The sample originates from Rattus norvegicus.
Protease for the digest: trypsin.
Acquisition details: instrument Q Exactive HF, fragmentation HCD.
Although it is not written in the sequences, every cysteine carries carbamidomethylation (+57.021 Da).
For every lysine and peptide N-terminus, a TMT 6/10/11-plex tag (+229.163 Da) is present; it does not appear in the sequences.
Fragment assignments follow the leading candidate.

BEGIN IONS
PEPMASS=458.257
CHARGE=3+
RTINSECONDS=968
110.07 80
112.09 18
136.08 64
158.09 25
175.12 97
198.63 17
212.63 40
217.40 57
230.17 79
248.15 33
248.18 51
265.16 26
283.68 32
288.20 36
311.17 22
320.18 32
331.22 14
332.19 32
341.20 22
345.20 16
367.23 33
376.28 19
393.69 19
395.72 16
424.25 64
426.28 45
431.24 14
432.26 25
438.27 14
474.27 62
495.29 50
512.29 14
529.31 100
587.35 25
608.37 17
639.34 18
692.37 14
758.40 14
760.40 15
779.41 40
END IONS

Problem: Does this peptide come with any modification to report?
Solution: No modification to report.

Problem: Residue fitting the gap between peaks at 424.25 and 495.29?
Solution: Delta = 71.04; match: alanine (A) (residue mass 71.04).

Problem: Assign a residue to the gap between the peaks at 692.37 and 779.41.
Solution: Here the gap is 87.04, a match for serine (S) with its residue mass of 87.03.

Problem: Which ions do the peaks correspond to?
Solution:
y1 +R	175.12
y4 +ASV	432.26
y5 +P	529.31
y5(2+)	265.16
y6 +Y	692.37
y7 +S	779.41
b2 +GH	424.25
b2(2+)	212.63
b3 +A	495.29
b3(2+)	248.15
b5(2+) +VS	341.20
y1-NH3	158.09
y5-NH3	512.29
b5-H2O(2+)	332.19
imm H	110.07
imm R-NH3	112.09
imm Y	136.08
intact tag	230.17

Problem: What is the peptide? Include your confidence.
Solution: GHAVSYPASVR
Chance of being right: 0.99

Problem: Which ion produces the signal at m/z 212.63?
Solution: Peak m/z 212.63 -> b2(2+): the first 2 residues (GH), charge 2+.

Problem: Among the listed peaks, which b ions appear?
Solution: b2, b3 and b5.

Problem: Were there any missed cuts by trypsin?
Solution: None were missed.